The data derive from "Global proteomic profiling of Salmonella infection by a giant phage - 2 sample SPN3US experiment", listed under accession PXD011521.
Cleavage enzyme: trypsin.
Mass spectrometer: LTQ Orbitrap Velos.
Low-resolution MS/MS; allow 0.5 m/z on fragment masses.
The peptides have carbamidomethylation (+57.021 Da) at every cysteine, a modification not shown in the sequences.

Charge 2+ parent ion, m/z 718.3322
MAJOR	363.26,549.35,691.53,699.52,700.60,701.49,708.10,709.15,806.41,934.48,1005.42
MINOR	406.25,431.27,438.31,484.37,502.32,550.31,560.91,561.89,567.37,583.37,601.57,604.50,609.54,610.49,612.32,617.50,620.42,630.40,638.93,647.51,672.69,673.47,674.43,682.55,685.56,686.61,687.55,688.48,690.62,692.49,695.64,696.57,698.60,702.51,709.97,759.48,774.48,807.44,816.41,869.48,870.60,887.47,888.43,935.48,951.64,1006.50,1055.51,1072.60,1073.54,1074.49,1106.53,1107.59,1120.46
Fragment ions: y3+ at 363.26, y4+ at 549.35, y5+ at 620.42, y6+ at 691.53, y7+ at 806.41, y8+ at 934.48, y9+ at 1005.42, y10+ at 1106.53, y11++ at 610.49, b4+ at 431.27, b5+ at 502.32, b6+ at 630.40, b8+ at 816.41, b9+ at 887.47, b10+ at 1073.54, b5-H2O+ at 484.37, b6-H2O+ at 612.32, b9-H2O+ at 869.48, b10-H2O+ at 1055.51, y4+ 13C at 550.31, y6+ 13C at 692.49, y7+ 13C at 807.44, b9+ 13C at 888.43, y8+ 13C at 935.48, y9+ 13C at 1006.50, b10+ 13C at 1074.49, y10+ 13C at 1107.59
Proposed peptides:
* TDLTAQDAAWSTR (confidence 90%)
Monoisotopic mass: 1434.6739 Da
Explained intensity: 40%
Cleavages seen: 9 of 12
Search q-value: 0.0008
Neutral mass: 1434.650 Da
Stretches of unproven order: T1-D2, S11-R13